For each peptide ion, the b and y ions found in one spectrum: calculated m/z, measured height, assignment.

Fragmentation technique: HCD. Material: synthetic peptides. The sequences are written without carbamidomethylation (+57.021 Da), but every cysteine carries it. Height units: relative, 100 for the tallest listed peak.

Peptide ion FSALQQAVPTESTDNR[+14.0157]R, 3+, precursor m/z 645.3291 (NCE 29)
[
{175.1190, 2} <y1>
{230.1430, 3} <y3++>
{235.1077, 12} <b2>
{306.1448, 27} <b3>
{381.6963, 3} <y6++>
{419.2289, 9} <b4>
{459.2786, 10} <y3>
{545.2678, 51} <y9++>
{547.2875, 5} <b5>
{594.8020, 30} <y10++>
{630.3206, 70} <y11++>
{675.3533, 1} <y5>
{694.3499, 99} <y12++>
{746.3832, 1} <b7>
{758.3792, 100} <y13++>
{814.9212, 40} <y14++>
{850.4398, 39} <y15++>
{893.9557, 21} <y16++>
{1089.5283, 4} <y9>
]

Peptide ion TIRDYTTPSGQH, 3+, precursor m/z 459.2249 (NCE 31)
[
{156.0768, 45} <y1>
{215.1390, 2} <b2>
{243.6372, 2} <b4++>
{263.1244, 80} <y5++>
{284.1353, 3} <y2>
{313.6483, 6} <y6++>
{325.1689, 1} <b5++>
{341.1568, 15} <y3>
{371.2401, 3} <b3>
{375.6927, 3} <b6++>
{426.2165, 2} <b7++>
{428.1888, 41} <y4>
{486.2671, 14} <b4>
{525.2416, 100} <y5>
{581.2678, 2} <y10++>
{626.2892, 7} <y6>
{649.3304, 18} <b5>
{750.3781, 27} <b6>
{851.4258, 19} <b7>
]

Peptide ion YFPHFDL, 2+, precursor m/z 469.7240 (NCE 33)
[
{132.1019, 18} <y1>
{247.1288, 10} <y2>
{311.1390, 13} <b2>
{394.1973, 8} <y3>
{404.1767, 4} <b6++>
{531.2562, 71} <y4>
{545.2507, 2} <b4>
{628.3090, 100} <y5>
{775.3774, 12} <y6>
{807.3461, 1} <b6>
]

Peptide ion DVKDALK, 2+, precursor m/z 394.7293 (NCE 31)
[
{147.1128, 78} <y1>
{215.1026, 13} <b2>
{260.1969, 16} <y2>
{287.6816, 16} <y5++>
{331.2340, 27} <y3>
{337.2158, 52} <y6++>
{343.1976, 6} <b3>
{446.2609, 69} <y4>
{458.2245, 16} <b4>
{529.2617, 25} <b5>
{574.3559, 100} <y5>
{642.3457, 6} <b6>
{673.4243, 4} <y6>
]

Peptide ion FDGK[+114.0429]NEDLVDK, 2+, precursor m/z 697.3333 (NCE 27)
[
{147.1128, 57} <y1>
{262.1397, 100} <y2>
{263.1026, 25} <b2>
{320.1241, 11} <b3>
{361.2082, 24} <y3>
{474.2922, 22} <y4>
{537.7749, 24} <y8++>
{562.2620, 27} <b4>
{566.2856, 93} <y9++>
{589.3192, 20} <y5>
{623.7991, 27} <y10++>
{676.3049, 11} <b5>
{718.3618, 23} <y6>
{805.3475, 15} <b6>
{832.4047, 95} <y7>
{920.3745, 16} <b7>
{1074.5426, 14} <y8>
{1131.5641, 39} <y9>
{1132.5270, 44} <b9>
{1247.5538, 19} <b10>
]

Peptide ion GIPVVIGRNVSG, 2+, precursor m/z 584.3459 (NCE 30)
[
{163.0713, 9} <y2>
{171.1128, 4} <b2>
{268.1656, 7} <b3>
{367.2340, 5} <b4>
{401.2325, 2} <y8++>
{466.3024, 9} <b5>
{499.2931, 100} <y10++>
{532.2838, 3} <y5>
{579.3865, 2} <b6>
{589.3052, 47} <y6>
{702.3893, 59} <y7>
{801.4577, 88} <y8>
{900.5261, 17} <y9>
{906.5519, 2} <b9>
{997.5789, 22} <y10>
{1005.6204, 3} <b10>
]

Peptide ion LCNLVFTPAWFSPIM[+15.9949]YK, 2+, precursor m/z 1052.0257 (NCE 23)
[
{147.1128, 2} <y1>
{274.1220, 11} <b2>
{310.1761, 6} <y2>
{388.1649, 22} <b3>
{457.2115, 5} <y3>
{501.2490, 43} <b4>
{600.3174, 57} <b5>
{667.3484, 21} <y5>
{747.3858, 27} <b6>
{754.3804, 19} <y6>
{848.4335, 39} <b7>
{901.4488, 17} <y7>
{915.4684, 4} <y15++>
{995.4837, 2} <y16++>
{1016.5234, 5} <b9>
{1087.5281, 10} <y8>
{1158.5652, 3} <y9>
{1202.6027, 6} <b10>
{1255.6180, 100} <y10>
{1349.6711, 6} <b11>
{1356.6656, 40} <y11>
{1436.7031, 5} <b12>
{1503.7341, 53} <y12>
{1602.8025, 13} <y13>
]

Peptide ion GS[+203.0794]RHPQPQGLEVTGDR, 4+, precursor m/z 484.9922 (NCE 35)
[
{175.1190, 38} <y1>
{224.6112, 8} <y4++>
{290.1459, 5} <y2>
{347.1674, 52} <y3>
{433.7094, 6} <b6++>
{448.2150, 100} <y4>
{504.2412, 1} <b3>
{546.2651, 3} <b8++>
{547.2834, 48} <y5>
{574.7758, 12} <b9++>
{631.3178, 4} <b10++>
{641.3002, 5} <b4>
{676.3260, 25} <y6>
{695.8391, 3} <b11++>
{846.4316, 2} <y8>
{866.4115, 12} <b6>
{1071.5430, 1} <y10>
]

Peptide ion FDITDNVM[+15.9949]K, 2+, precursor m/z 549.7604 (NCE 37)
[
{147.1128, 11} <y1>
{263.1026, 100} <b2>
{294.1482, 67} <y2>
{376.1867, 3} <b3>
{393.2166, 18} <y3>
{477.2344, 2} <b4>
{507.2596, 23} <y4>
{622.2865, 27} <y5>
{706.3043, 4} <b6>
{723.3342, 63} <y6>
{836.4182, 21} <y7>
{951.4452, 14} <y8>
]

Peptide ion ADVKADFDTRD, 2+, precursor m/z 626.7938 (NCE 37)
[
{134.0448, 2} <y1>
{187.0713, 14} <b2>
{286.1397, 3} <b3>
{290.1459, 3} <y2>
{391.1936, 100} <y3>
{414.2347, 3} <b4>
{484.2276, 26} <y8++>
{485.2718, 7} <b5>
{506.2205, 6} <y4>
{533.7618, 7} <y9++>
{600.2988, 3} <b6>
{653.2889, 35} <y5>
{768.3159, 35} <y6>
{839.3530, 86} <y7>
{862.3941, 2} <b8>
{967.4479, 25} <y8>
{1066.5164, 2} <y9>
]